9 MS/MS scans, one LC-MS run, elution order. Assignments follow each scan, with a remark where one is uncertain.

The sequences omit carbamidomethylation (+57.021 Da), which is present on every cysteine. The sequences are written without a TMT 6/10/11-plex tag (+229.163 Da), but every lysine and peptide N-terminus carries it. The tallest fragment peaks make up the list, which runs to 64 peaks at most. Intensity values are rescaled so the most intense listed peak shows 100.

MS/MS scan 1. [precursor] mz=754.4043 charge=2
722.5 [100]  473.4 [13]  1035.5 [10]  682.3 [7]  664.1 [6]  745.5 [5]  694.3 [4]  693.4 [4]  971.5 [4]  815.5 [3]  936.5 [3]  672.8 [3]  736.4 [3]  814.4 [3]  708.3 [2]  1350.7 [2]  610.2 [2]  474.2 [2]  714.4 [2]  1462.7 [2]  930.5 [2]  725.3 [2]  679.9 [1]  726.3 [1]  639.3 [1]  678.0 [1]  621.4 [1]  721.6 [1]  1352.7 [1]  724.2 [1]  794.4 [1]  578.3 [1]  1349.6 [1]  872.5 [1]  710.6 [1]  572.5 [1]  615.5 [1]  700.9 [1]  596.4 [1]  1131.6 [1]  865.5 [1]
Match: M(+15.99)CQEAAVPK (confidence 90%)
Protein match: Hemogen (HEMGN, Q9BXL5)
Position in protein: 232-240
Protein's organism: Homo sapiens
Residues the ladder does not order: M1-C2, Q3-E4, P8-K9
Identified fragments: y2 473.4, y2 isotope 474.2, y3 572.5, prec-H2O^2 745.5, b4 794.4, b6 936.5, y7 971.5, b7 1035.5

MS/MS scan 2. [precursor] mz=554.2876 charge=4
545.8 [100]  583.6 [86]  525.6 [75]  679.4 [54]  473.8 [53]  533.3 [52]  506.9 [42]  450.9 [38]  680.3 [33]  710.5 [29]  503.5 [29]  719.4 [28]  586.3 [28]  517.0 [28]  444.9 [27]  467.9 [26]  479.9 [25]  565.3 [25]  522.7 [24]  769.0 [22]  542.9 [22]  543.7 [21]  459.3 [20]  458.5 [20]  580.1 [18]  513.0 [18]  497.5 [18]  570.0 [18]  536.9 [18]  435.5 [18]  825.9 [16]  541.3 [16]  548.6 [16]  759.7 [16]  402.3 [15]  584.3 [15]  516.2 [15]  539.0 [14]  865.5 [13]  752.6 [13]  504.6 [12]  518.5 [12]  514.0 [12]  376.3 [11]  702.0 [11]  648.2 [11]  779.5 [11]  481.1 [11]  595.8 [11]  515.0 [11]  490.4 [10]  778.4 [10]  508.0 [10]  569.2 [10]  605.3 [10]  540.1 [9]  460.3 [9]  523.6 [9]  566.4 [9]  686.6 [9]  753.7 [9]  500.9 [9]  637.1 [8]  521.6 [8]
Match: NDGYVHIHPSSVNYQVR (confidence 99%)
Protein match: Putative ATP-dependent RNA helicase DHX57 (DHX57, Q6P158)
Position in protein: 1258-1274
Protein's organism: Homo sapiens
Residues the ladder does not order: N1-D2, G3-H8, P9-S10, S11-N13, Q15-R17
Identified fragments: y3 402.3, b10^3 450.9, b2 459.3, y9^2 525.6, y4 565.3, y4 isotope 566.4, b8^2 583.6, y5 or b4 679.4, y6 or b5 778.4, y7 865.5

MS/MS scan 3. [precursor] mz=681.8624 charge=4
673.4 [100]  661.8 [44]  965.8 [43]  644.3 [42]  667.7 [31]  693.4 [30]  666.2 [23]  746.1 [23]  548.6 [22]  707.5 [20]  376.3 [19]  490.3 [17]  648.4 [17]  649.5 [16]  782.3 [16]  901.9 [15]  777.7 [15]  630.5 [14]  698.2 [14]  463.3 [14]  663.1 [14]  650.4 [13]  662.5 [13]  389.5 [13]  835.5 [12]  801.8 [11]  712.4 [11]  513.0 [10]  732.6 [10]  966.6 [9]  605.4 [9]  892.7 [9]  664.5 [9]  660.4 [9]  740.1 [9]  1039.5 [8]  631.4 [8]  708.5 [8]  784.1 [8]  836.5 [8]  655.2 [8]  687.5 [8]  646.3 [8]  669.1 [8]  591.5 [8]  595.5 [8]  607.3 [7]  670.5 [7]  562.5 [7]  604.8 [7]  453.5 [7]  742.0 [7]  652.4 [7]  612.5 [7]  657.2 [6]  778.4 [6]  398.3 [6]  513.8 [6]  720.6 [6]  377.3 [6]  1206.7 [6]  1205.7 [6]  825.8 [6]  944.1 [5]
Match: NHILPPM(+15.99)DHSTISLQM(+15.99)GTNK (confidence 99%)
Protein match: Calponin-2 (CNN2, Q99439)
Position in protein: 195-214
Protein's organism: Homo sapiens
Residues the ladder does not order: N1-L4, P5-I12, S13-Q15
Identified fragments: y1 376.3, y1 isotope 377.3, y5^2 398.3, b2-H2O or b10^3 463.3, y2 490.3, y8^2 562.5, y3 591.5, y4-H2O 630.5, b15^3 644.3, y4 648.4, y10-H2O^2 660.4, y16^3 673.4, b16^3 693.4, b4 707.5, b4 isotope 708.5, b18^3 746.1, y5-NH3 778.4, b12^2 801.8, b14-H2O^2 892.7, b15^2 965.8, b16^2 1039.5

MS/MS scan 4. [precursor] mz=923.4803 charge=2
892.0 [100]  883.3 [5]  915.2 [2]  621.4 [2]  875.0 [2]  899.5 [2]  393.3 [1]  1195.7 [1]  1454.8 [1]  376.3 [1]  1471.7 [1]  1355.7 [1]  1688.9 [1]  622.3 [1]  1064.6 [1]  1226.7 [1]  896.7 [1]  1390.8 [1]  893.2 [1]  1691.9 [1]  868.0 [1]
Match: YVEQSNLM(+15.99)MEK (confidence 45%); else YVEQSNLMM(+15.99)EK (confidence 45%)
Protein match: FK506-binding protein 15 (FKBP15, Q5T1M5)
Position in protein: 605-615
Protein's organism: Homo sapiens
Identified fragments, taking the likeliest candidate: y1 376.3, b1 393.3, b3 621.4

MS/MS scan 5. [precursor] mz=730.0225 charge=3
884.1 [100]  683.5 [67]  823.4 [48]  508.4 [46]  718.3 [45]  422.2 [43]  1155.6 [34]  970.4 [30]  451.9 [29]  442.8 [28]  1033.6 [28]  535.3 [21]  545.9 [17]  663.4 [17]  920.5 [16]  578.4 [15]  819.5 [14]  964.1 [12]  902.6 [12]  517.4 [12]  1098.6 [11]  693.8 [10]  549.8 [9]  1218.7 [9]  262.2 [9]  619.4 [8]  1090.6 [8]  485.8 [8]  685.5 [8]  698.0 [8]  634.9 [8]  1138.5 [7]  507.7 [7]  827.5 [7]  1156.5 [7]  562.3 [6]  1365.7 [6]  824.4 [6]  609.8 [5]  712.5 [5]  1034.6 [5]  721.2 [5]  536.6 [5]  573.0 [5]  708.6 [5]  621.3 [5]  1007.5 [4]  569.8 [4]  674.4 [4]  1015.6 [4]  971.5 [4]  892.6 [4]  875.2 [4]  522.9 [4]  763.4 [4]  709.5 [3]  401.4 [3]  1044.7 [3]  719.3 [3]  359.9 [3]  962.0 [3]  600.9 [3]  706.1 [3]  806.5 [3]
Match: CTAGVTTLGQFCQLCSR (confidence 99%)
Protein match: DNA-binding protein SMUBP-2 (IGHMBP2, P38935)
Position in protein: 902-918
Protein's organism: Homo sapiens
Residues the ladder does not order: C1-A3
Identified fragments: y2 262.2, y3 422.2, y7^2 485.8, b8-H2O^2 508.4, b8^2 or y4-H2O 517.4, y4 535.3, b9^2 545.9, y8^2 549.8, b3 562.3, y9^2 578.4, b10-H2O^2 600.9, b10^2 609.8, b4 619.4, y10^2 634.9, y5 663.4, b11-H2O^2 674.4, b11^2 683.5, y11^2 685.5, b5 718.3, b5 isotope 719.3, b12^2 763.4, y6-NH3 806.5, b6 819.5, y6 823.4, y6 isotope 824.4, b13^2 827.5, b14^2 884.1, a7 892.6, b7-H2O 902.6, b7 920.5, b15^2 964.1, y7 970.4, y7 isotope 971.5, b16^2 1007.5, b8-H2O 1015.6, b8 1033.6, b8 isotope 1034.6, b9 1090.6, y8 1098.6, y9-NH3 1138.5, y9 1155.6, y9 isotope 1156.5, b10 1218.7, b11 1365.7

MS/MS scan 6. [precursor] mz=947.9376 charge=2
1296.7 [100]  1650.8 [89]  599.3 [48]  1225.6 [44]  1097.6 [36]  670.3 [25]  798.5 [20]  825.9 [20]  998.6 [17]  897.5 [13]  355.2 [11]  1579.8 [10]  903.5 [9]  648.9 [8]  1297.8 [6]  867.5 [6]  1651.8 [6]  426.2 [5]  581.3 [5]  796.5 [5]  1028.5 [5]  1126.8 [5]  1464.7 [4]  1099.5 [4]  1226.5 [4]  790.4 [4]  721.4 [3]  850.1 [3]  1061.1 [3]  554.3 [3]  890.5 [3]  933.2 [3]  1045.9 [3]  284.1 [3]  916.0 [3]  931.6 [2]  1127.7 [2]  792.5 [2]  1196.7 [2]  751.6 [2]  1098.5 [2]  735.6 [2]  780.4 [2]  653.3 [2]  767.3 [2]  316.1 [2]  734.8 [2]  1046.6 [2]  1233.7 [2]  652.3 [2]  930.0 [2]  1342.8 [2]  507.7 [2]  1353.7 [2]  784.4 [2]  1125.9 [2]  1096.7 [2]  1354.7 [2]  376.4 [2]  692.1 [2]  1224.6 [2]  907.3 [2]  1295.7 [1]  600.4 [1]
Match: GCYWAMVQAPADAPE (confidence 99%)
Protein match: Antigen peptide transporter 1 (TAP1, Q03518)
Position in protein: 734-748
Protein's organism: Homo sapiens
Residues the ladder does not order: G1-W4, P10-A11, P14-E15
Identified fragments: y3 316.1, y6-H2O 581.3, y6 599.3, y6 isotope 600.4, y7-H2O 652.3, y7 670.3, y8-H2O 780.4, b4 796.5, y8 798.5, b5 867.5, y9 897.5, b6 998.6, y10 1028.5, b7 1097.6, b7 isotope 1098.5, y11 1099.5, b8 1225.6, b8 isotope 1226.5, b9 1296.7, b9 isotope 1297.8, b11 1464.7, b12 1579.8, b13 1650.8, b13 isotope 1651.8

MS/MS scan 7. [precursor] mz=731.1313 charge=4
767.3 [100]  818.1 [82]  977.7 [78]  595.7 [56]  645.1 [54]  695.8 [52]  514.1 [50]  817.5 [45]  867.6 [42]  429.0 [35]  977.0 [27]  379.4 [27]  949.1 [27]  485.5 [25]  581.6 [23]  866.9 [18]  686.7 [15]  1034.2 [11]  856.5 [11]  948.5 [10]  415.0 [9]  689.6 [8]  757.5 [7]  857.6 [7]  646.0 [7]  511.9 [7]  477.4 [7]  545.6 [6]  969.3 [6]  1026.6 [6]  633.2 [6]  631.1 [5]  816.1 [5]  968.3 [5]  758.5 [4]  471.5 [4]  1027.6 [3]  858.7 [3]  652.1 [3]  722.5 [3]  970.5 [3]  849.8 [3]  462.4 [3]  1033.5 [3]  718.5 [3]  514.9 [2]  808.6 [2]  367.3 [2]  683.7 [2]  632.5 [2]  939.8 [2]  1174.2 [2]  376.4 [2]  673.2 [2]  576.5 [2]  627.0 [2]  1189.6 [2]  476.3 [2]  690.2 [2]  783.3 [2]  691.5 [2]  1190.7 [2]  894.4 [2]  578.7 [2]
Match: HFAGDVLGYVTPWNSHGYDVTK (confidence 99%)
Protein match: Chitinase domain-containing protein 1 (CHID1, Q9BWS9)
Position in protein: 76-97
Protein's organism: Homo sapiens
Residues the ladder does not order: F2-D5, W13-D19
Identified fragments: b1 367.3, y1 376.4, b5^2 379.4, b6^2 429.0, y2 477.4, b7^2 485.5, b8^2 514.1, y3 576.5, b9^2 595.7, b10^2 645.1, b11-H2O^2 686.7, y16^3 689.6, b11^2 695.8, y10^2 718.5, b5 757.5, b5 isotope 758.5, y11^2 767.3, y12^2 817.5, b6 856.5, b6 isotope 857.6, y13^2 866.9, y14^2 948.5, y15^2 977.0, b8 1026.6, b8 isotope 1027.6, y16^2 1033.5, b9 1189.6, b9 isotope 1190.7

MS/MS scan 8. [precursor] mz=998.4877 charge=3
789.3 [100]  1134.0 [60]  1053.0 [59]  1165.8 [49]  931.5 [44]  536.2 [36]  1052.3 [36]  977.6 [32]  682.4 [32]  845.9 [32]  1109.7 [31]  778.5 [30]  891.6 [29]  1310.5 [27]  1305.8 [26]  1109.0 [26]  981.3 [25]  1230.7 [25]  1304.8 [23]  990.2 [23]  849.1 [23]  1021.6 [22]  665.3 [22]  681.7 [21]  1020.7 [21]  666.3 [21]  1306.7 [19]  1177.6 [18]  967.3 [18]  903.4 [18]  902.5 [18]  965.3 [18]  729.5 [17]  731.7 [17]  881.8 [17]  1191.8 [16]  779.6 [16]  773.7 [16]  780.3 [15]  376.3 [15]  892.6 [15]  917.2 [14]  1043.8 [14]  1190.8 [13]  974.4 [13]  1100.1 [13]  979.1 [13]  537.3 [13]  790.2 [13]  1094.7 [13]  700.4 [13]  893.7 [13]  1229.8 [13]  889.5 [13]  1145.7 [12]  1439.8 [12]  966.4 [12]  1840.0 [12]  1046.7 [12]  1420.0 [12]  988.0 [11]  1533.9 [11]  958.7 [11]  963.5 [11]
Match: DSGEEAHDYEVDINGLEILECK (confidence 99%)
Protein match: Protein bicaudal D homolog 1 (BICD1, Q96G01)
Position in protein: 398-419
Protein's organism: Homo sapiens
Residues the ladder does not order: D1-V11
Identified fragments: y1 376.3, y2 536.2, y2 isotope 537.3, y3 665.3, b5-H2O 729.5, b11^2 731.7, y4 778.5, y4 isotope 779.6, b12^2 789.3, y5 891.6, y5 isotope 892.6, b14^2 902.5, y6 1020.7, b17^2 1052.3, b18^2 1109.0, y7 1134.0, y8 1190.8, b20^2 1229.8, y9 1304.8

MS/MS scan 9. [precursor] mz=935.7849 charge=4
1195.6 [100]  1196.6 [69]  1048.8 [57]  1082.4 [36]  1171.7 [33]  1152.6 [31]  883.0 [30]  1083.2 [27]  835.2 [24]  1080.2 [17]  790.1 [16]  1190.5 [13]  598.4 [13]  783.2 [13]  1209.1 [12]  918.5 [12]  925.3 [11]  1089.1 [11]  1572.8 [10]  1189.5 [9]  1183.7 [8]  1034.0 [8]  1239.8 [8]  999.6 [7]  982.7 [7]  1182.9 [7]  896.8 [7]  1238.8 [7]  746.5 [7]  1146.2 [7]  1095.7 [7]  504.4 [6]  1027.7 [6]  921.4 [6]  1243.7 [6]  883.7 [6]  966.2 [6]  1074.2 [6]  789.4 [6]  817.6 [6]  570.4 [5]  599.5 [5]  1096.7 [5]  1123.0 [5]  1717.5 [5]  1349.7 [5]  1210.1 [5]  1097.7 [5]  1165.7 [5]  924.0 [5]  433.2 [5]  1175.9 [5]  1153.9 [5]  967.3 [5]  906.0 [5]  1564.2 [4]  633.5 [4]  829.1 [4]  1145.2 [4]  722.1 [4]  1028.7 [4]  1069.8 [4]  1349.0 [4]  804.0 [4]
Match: GPTLPTGLELVNRPPSSTELGRPNPLALEAGK (confidence 99%)
Protein match: Histone-lysine N-methyltransferase 2D (KMT2D, O14686)
Position in protein: 2954-2985
Protein's organism: Homo sapiens
Residues the ladder does not order: G1-L4, P5-E9, L10-R13, P15-E19, G21-R22, P23-N24, P25-L26, G31-K32
Identified fragments: y2 433.2, y3 504.4, a4 570.4, b4 598.4, b4 isotope 599.5, y4 633.5, y5 746.5, y13^2 783.2, y6 817.6, b22^3 or b7-H2O 835.2, y23^3 883.0, y8 1027.7, y8 isotope 1028.7, y18^2 1034.0, y19^2 1082.4, b19^2 1089.1, b9 1095.7, b9 isotope 1096.7, b20^2 1145.2, b10-H2O 1190.5, y10 1238.8

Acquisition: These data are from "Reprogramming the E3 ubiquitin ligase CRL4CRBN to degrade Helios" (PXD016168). Organism: Homo sapiens. The proteins were cleaved with trypsin. Fragmentation by CID; spectra measured on Orbitrap Fusion Lumos. Fragment tolerance: 0.5 m/z.